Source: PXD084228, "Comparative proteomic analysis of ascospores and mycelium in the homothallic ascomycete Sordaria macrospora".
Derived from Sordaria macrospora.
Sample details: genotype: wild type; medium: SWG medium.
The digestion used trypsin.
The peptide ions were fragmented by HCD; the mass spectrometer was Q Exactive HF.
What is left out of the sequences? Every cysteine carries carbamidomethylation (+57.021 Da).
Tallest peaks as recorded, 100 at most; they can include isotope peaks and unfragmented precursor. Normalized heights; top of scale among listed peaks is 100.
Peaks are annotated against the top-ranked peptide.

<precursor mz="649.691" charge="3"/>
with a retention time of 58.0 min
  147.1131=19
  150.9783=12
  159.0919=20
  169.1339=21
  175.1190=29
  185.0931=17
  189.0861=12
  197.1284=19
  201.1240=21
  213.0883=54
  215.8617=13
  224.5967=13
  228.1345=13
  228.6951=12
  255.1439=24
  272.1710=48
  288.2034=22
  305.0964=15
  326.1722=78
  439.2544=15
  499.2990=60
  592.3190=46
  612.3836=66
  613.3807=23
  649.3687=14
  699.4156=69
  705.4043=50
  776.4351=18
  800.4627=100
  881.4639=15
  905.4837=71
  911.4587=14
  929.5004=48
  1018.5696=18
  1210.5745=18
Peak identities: 175.12 = y1, 272.17 = y2, 499.30 = y4, 612.38 = y5, 699.42 = y6, 800.46 = y7, 929.50 = y8, 228.13 = b2, 592.32 = b5, 705.40 = b6, 776.44 = b7, 905.48 = b8, 1018.57 = b9, 255.14 = y2-NH3, 189.09 = internal-TS, 201.12 = internal-SL
Candidate: LNVHQIAELETSLNIPR - 0.99
PTMs: none
Chemical formula: C85H143N25O27
Matched intensity: 63%